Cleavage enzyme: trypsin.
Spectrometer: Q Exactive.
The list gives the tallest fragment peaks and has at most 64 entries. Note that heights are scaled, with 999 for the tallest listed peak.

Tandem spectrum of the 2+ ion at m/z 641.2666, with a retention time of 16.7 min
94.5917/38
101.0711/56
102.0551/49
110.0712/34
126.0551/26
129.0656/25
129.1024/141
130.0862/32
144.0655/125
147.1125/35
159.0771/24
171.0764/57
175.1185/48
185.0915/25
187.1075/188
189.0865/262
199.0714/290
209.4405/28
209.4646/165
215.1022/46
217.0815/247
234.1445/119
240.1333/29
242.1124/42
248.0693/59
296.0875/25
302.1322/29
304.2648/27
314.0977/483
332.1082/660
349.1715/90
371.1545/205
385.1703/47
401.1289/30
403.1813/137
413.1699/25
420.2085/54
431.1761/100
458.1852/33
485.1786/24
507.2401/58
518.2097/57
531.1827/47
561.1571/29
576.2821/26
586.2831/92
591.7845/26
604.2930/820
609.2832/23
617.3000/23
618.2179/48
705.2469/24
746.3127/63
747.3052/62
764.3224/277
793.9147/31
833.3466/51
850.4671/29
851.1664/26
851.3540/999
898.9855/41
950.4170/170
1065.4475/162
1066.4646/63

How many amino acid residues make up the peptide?
Its length is 12 residues.

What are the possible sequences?
DTDVSC[+57.0215]PSADSK (0.99)

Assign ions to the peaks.
y1 147.1125
y2 234.1445
y3 349.1715
y4 420.2085
y5 507.2401
y6 604.2930
y7 764.3224
y8 851.3540
y9 950.4170
y10 1065.4475
b2 217.0815
b3 332.1082
b4 431.1761
b5 518.2097
y1-H2O 129.1024
y1-NH3 130.0862
y4-NH3 403.1813
y6-H2O 586.2831
y7-H2O 746.3127
y8-H2O 833.3466
b2-H2O 199.0714
b3-H2O 314.0977
b4-H2O 413.1699
a2 189.0865
int(SA) 159.0771
int(PS) 185.0915
int(VS) 187.1075
int(DV) 215.1022
int(SC[+57.0215]) 248.0693
int(DVS) 302.1322
int(PSAD) 371.1545
int(PSADS) 458.1852

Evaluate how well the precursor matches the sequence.
The calculated m/z equals 641.2668; accordingly, the error equals -0.3 ppm.

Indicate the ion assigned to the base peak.
m/z 851.3540 is identified as y8, representing the last 8 residues (SCPSADSK), charge 1+.

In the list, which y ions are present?
y1, y2, y3, y4, y5, y6, y7, y8, y9 and y10.